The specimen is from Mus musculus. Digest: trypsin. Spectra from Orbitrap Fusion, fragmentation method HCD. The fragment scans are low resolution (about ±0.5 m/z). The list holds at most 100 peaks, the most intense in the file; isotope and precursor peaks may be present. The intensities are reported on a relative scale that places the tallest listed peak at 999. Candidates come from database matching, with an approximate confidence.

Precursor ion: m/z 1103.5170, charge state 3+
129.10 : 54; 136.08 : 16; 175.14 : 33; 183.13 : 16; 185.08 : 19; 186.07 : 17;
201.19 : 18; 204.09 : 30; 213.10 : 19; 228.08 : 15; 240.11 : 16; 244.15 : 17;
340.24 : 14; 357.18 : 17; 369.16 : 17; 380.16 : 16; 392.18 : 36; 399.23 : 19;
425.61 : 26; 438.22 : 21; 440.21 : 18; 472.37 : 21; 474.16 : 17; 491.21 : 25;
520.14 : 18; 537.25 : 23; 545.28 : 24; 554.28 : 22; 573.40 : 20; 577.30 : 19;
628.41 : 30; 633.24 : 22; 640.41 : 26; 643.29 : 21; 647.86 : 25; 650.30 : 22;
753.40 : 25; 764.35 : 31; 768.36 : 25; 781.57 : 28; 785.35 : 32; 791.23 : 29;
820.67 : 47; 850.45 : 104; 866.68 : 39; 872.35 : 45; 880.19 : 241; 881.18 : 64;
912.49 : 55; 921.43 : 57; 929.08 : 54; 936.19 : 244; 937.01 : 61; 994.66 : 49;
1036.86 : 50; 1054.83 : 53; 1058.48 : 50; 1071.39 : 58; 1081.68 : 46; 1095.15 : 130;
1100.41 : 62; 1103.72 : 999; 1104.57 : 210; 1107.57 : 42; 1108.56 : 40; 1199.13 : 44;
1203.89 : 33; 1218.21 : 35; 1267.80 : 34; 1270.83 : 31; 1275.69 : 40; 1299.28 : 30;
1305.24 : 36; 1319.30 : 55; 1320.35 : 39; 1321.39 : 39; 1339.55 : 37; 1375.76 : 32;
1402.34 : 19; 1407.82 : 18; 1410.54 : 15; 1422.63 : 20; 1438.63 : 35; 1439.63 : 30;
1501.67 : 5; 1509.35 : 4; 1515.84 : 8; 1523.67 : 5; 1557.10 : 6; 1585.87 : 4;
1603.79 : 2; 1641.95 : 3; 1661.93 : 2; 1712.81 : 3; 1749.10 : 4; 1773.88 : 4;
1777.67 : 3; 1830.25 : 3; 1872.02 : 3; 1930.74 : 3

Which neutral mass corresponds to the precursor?
Multiplying (m/z − 1.00728) by 3 gives a neutral mass of 3307.529 Da.

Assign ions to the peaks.
y1 +R	175.14
y5	640.41
y6 +L	753.40
y7 +P	850.45
y8 +A	921.43
y9 +W	1107.57
y10 +Y	1270.83
y12++ +QY	781.57
y14 +PD	1773.88
y15++ +P	936.19
b3 +LRS	357.18
b4 +Y	520.14
b6 +ED	764.35
b9 +M[Oxidation]IG	1081.68
b11 +EE	1339.55
b12 +V	1438.63
b13++ +P	768.36
b3-NH3	340.24
imm. Y	136.08
b12 isotope	1439.63

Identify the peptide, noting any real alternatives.
LRSYEDM[Oxidation]IGEEVPPDQYYWAPLAQHER
ID confidence: very strong
Alternative assignments: nothing close

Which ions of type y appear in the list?
y1, y5, y6, y7, y8, y9, y10, y12, y14 and y15.

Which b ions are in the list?
b3, b4, b6, b9, b11, b12 and b13.

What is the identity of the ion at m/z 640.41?
m/z 640.41 is due to y5, that is, the last 5 residues (AQHER), charge 1+.

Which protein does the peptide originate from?
Catenin delta-1 (Ctnnd1, P30999), residues 318 to 344; it is shared, with other genes numbering 2.